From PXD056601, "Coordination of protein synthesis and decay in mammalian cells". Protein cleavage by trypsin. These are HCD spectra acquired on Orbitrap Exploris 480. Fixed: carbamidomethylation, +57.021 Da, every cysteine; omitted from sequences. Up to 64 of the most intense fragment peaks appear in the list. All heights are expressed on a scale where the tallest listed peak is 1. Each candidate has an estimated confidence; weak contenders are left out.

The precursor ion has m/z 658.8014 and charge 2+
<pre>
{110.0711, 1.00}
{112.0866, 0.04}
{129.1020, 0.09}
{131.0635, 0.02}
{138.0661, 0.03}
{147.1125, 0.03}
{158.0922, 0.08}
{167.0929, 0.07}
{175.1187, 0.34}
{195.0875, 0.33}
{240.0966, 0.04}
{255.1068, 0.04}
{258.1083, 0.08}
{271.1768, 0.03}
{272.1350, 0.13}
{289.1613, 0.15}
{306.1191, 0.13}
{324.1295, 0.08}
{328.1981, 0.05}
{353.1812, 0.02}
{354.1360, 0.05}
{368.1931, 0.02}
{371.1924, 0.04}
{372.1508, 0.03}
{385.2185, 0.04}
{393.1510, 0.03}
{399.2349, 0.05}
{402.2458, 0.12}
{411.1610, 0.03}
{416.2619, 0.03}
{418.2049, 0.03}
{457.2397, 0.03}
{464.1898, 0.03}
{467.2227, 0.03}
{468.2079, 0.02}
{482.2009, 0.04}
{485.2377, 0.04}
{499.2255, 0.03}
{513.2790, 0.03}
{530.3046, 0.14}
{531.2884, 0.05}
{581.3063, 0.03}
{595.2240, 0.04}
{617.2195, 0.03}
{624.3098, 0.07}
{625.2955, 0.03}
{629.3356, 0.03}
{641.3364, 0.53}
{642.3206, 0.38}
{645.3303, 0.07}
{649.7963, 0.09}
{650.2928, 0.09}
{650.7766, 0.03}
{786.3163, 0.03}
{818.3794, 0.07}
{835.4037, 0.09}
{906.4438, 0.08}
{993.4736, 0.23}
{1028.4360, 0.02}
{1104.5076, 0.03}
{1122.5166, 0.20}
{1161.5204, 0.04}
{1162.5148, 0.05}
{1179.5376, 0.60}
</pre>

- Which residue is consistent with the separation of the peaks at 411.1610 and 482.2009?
  The gap equals 71.0399 and corresponds to alanine (A), which has a residue mass of 71.0371.

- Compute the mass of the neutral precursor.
  Take the m/z, subtract 1.00728, multiply what remains by 2, and you get 1315.588 Da.

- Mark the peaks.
  175.12 y1+ | 289.16 y2+ | 418.20 y3+ | 531.29 y4+ | 645.33 y5+ | 835.40 y6+ | 906.44 y7+ | 993.47 y8+ | 1122.52 y9+ | 1179.54 y10+ | 195.09 b2+ | 324.13 b3+ | 411.16 b4+ | 482.20 b5+ | 786.32 b7+ | 1028.44 b9+ | 158.09 y1-NH3+ | 272.14 y2-NH3+ | 513.28 y4-H2O+ | 818.38 y6-NH3+ | 1104.51 y9-H2O+ | 1161.52 y10-H2O+ | 1162.51 y10-NH3+ | 306.12 b3-H2O+ | 393.15 b4-H2O+ | 464.19 b5-H2O+ | 167.09 a2+ | 649.80 precursor-H2O++ | 650.29 precursor-NH3++ | 110.07 Imm-H | 112.09 Imm-R-NH3

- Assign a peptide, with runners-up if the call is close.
  HGESAW[Trp->Kynurenin]NLENR (confidence 0.90)

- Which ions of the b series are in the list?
  b2, b3, b4, b5, b7 and b9.